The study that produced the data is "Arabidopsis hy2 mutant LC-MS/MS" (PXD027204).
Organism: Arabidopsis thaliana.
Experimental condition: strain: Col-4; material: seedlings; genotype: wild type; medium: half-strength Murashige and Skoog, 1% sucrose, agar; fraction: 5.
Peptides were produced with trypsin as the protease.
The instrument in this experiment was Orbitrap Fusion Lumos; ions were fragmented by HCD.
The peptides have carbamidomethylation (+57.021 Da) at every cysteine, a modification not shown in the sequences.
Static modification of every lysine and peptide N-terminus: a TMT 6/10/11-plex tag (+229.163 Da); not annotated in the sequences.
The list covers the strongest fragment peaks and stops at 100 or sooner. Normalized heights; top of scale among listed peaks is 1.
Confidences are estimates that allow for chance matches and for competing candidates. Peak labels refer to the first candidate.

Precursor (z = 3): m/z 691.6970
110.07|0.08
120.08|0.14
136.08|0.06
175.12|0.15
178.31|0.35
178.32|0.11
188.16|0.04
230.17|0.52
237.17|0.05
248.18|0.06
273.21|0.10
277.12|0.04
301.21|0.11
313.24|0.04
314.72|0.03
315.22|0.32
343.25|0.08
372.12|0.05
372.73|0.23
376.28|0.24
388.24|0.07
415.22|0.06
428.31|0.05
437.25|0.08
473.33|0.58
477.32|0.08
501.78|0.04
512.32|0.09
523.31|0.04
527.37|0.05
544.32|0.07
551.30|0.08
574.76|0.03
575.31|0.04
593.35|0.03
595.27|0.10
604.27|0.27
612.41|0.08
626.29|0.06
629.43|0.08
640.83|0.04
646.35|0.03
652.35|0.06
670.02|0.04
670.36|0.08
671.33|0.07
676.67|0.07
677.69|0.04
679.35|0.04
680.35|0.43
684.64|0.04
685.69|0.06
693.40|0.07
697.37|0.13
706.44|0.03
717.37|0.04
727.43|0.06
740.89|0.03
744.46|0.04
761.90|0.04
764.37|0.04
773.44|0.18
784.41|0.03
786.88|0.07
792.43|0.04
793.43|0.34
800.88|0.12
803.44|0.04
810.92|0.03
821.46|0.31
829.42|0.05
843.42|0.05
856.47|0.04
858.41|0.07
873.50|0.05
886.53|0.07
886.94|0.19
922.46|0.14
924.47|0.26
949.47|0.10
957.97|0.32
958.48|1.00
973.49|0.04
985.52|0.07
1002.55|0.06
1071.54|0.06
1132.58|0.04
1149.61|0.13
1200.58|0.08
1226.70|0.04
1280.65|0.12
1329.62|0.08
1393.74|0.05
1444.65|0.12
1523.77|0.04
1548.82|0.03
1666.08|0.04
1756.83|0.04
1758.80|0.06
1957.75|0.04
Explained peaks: 376.28 (y1 +K), 473.33 (y2 +P), 237.17 (y2++), 629.43 (y3 +R), 315.22 (y3++), 744.46 (y4 +D), 372.73 (y4++), 873.50 (y5 +E), 437.25 (y5++), 1002.55 (y6 +E), 501.78 (y6++), 1149.61 (y7 +F), 575.31 (y7++), 1280.65 (y8 +M), 640.83 (y8++), 1393.74 (y9 +L), 697.37 (y9++), 761.90 (y10++ +E), 843.42 (y11++ +Y), 886.94 (y12++ +S), 301.21 (b1 +A), 388.24 (b2 +S), 551.30 (b3 +Y), 680.35 (b4 +E), 793.43 (b5 +L), 924.47 (b6 +M), 1071.54 (b7 +F), 1200.58 (b8 +E), 1329.62 (b9 +E), 1444.65 (b10 +D), 800.88 (b11++ +R), 612.41 (y3-NH3), 727.43 (y4-NH3), 856.47 (y5-NH3), 985.52 (y6-NH3), 1132.58 (y7-NH3), 273.21 (a1), 523.31 (a3), 652.35 (a4), 685.69 (prec-H2O+++), 277.12 (int. FE), 120.08 (imm. F), 136.08 (imm. Y), 230.17 (tag ion)
Matches:
  ASYELMFEEDRPK | 99%
Molecular formula: C87[13C]8H147N19[15N]2O28S | Precursor mass error: +1.8 ppm | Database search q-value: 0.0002